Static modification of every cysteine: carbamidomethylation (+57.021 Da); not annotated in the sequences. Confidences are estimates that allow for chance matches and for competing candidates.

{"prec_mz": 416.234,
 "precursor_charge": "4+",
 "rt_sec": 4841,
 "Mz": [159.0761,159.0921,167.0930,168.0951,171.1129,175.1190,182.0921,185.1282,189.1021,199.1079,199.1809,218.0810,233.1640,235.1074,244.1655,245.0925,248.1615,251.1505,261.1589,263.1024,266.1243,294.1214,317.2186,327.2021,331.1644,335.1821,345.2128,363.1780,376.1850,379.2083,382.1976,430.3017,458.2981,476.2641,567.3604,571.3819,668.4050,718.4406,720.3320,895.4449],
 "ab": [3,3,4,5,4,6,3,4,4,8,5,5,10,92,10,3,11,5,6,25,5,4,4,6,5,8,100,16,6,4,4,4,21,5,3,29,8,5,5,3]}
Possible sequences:
#1 PAGHLFGTNVTHLAVK	high
Elemental formula: C76H120N22O20 | Bonds covered: 7 of 15 | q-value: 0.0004 | Source protein: DNA-binding protein transcriptional dual regulator, O-acetyl-L-serine-binding protein (cysB, Q1LJI5) | Protein's organism: Cupriavidus metallidurans | Measured neutral mass: 1660.907 Da
Fragment annotation: 317.2186 y3, 430.3017 y4, 567.3604 y5, 668.4050 y6, 363.1780 b4, 182.0921 b4++, 476.2641 b5, 895.4449 b9, 382.1976 b8-H2O++, 335.1821 a4

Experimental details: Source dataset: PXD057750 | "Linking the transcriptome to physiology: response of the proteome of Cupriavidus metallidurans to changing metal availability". Species: Cupriavidus metallidurans CH34. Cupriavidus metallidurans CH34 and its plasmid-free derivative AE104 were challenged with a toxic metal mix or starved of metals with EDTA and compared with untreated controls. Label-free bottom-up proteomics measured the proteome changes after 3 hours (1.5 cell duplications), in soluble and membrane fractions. Sample conditions: medium: Tris-buffered mineral salt medium with sodium gluconate. The peptides result from digestion with trypsin. Peptides were fragmented with HCD and the spectra were recorded on Orbitrap Exploris 480.